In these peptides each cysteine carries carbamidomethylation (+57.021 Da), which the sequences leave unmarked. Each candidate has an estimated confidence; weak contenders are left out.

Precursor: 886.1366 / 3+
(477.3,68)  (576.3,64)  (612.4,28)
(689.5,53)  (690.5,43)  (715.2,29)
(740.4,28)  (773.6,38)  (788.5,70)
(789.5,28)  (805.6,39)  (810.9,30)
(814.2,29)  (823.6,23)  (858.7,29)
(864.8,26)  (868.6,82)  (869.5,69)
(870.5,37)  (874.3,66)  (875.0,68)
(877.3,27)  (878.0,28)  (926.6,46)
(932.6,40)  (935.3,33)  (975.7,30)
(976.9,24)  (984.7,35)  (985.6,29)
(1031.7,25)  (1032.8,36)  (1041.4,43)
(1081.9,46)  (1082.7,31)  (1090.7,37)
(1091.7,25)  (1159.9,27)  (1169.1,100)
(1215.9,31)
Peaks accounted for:
ion	m/z
y(5)	477.3
y(6) +V	576.3
y(7) +L	689.5
y(8) +V	788.5
y(22)^3	810.9
b(16)^2	935.3
b(17)^2 +V	984.7
b(18)^2 +L	1041.4
b(19)^2 +V	1090.7
b(14)^2 or y(15)-H2O^2	814.2
y(8) isotope	789.5
Best match: QVLEDADLKKEEIDEIVLVGGSTR, 90%
PTMs: none; Formula: C114H194N30O42; Cleavages seen: 5 of 23; Measured neutral mass: 2655.388 Da

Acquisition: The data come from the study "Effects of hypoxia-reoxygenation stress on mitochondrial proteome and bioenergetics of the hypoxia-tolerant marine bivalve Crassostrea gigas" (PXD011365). Source organism: Magallana gigas. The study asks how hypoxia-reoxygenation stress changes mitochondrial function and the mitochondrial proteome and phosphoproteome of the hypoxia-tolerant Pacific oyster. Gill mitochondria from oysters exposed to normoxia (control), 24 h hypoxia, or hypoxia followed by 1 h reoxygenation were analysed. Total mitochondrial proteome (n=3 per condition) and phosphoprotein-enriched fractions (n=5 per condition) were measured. The sample: material: gill mitochondria; extract: phosphoprotein-enriched mitochondrial proteins. Proteins were subjected to digestion with trypsin. Fragment m/z values are accurate only to about 0.5.